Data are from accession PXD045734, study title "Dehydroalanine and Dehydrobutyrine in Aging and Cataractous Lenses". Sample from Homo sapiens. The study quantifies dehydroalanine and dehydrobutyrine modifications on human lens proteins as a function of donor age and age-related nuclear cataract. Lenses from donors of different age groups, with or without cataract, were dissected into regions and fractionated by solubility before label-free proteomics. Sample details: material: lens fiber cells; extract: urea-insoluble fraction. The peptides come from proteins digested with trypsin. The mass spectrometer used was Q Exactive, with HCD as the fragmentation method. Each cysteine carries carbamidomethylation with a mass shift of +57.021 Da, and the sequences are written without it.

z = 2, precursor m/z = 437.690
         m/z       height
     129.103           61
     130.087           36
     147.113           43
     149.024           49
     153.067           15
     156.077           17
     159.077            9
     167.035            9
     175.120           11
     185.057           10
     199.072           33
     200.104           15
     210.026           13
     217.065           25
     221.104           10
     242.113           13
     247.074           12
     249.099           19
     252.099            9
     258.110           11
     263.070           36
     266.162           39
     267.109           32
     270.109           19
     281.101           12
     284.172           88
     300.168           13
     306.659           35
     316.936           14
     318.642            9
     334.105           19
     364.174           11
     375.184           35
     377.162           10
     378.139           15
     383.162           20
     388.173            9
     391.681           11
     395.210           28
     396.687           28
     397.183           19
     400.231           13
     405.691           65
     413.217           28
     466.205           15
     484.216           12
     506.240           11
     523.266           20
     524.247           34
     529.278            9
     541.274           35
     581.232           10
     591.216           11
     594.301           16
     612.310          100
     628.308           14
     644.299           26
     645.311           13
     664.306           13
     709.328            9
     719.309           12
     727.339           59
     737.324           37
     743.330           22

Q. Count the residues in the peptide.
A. Number of residues: 7.

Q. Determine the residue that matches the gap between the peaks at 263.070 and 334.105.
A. Gap of 71.035 observed, consistent with residue mass 71.037 for alanine (A).

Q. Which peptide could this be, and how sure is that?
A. M(ox)DAQEHK
Confidence in the match: 99%

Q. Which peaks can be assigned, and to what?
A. 129.103: y1-H2O, 130.087: y1-NH3, 147.113: y1, 199.072: b2-CH4SO, 200.104: int. AQ, 249.099: int. EH-H2O, 258.110: int. QE, 263.070: b2, 266.162: y2-H2O, 267.109: int. EH, 270.109: b3-CH4SO, 284.172: y2, 306.659: y5++, 334.105: b3, 364.174: y6++, 405.691: parent-CH4SO++, 413.217: y3, 466.205: int. AQEH, 523.266: y4-H2O, 524.247: y4-NH3, 541.274: y4, 594.301: y5-H2O, 612.310: y5, 709.328: y6-H2O, 727.339: y6

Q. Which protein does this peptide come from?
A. Beta-crystallin B1 (CRYBB1, P53674), residues 144 to 150.

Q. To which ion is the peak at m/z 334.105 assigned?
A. m/z 334.105 is identified as b3, representing the first 3 residues (MDA), charge 1+.

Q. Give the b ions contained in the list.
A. b2 and b3.

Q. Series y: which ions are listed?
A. y1, y2, y3, y4, y5 and y6.